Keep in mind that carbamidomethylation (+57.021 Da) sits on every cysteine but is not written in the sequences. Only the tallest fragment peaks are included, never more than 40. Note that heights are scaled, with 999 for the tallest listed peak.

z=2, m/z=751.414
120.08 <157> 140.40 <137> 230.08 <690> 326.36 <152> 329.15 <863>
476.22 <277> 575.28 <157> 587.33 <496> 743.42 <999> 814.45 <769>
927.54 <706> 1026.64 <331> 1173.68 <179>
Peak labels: 120.08 F immonium; 230.08 b2+; 329.15 b3+; 476.22 b4+; 575.28 b5+; 587.33 y5+; 743.42 y7+; 814.45 y8+; 927.54 y9+; 1173.68 y11+
Peptide call: DNVFVLAGVPAIMR (firm)
Mods: none
Chemical formula: C68H112N18O18S
Explained intensity: 90%
Protein match: Competence/damage-inducible protein CinA (CCNA_02756, A0A0H3CBF9)
Location: 140-153
Species: Caulobacter vibrioides
Measured neutral mass: 1500.813 Da
Stretches of unproven order: D1-N2, G8-V9, P10-R14

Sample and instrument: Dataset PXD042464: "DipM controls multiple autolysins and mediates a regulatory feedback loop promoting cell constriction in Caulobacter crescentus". The sample was taken from Caulobacter vibrioides. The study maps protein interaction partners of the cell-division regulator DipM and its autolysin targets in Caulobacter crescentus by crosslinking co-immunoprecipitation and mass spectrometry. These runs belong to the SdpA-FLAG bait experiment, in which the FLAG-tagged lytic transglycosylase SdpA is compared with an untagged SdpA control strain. Sample conditions: strain: NA1000 derivative; material: cells; extract: anti-FLAG co-immunoprecipitation after formaldehyde crosslinking. The proteins had been digested by trypsin. The measurements used Q Exactive Plus as the mass spectrometer and HCD for fragmentation.